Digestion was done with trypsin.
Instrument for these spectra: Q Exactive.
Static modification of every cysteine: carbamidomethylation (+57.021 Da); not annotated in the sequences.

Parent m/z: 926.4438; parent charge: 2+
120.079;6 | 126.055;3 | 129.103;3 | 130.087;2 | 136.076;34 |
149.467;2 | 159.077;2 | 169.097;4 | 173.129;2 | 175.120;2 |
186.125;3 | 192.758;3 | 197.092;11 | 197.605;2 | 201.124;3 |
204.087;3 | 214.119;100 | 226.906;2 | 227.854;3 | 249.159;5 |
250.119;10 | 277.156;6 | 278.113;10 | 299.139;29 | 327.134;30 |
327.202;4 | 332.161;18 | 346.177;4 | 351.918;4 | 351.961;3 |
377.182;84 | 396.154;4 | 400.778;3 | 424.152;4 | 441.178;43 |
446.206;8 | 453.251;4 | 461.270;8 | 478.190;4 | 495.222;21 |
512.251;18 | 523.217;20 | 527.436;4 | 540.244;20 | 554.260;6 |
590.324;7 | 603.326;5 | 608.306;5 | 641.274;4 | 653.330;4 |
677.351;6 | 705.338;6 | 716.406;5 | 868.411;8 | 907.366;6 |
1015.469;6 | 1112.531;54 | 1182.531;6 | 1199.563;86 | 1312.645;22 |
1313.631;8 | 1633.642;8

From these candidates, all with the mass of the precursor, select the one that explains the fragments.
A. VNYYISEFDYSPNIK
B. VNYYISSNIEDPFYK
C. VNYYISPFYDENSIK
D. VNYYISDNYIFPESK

VNYYISPFYDENSIK, candidate C. A count of matched b and y ions gives 7 for A, 7 for B, 12 for C and 7 for D.

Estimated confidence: 0.99
Ion assignments: y4 = 461.270, y5 = 590.324, y6 = 705.338, y7 = 868.411, y8 = 1015.469, y9 = 1112.531, y10 = 1199.563, y11 = 1312.645, b2 = 214.119, b3 = 377.182, b4 = 540.244, b5 = 653.330, y1-18 = 129.103, y1-17 = 130.087, y10-17 = 1182.531, b2-17 = 197.092, b4-17 = 523.217, a2 = 186.125, a4 = 512.251, int IS-28 = 173.129, int IS = 201.124, int YI-28 = 249.159, int NY-28 = 250.119, int YI = 277.156, int NY = 278.113, int YY-28 = 299.139, int YY = 327.134, int SPF = 332.161, int NYY = 441.178, int SPFY = 495.222, int NYYI = 554.260, immonium F = 120.079, immonium Y = 136.076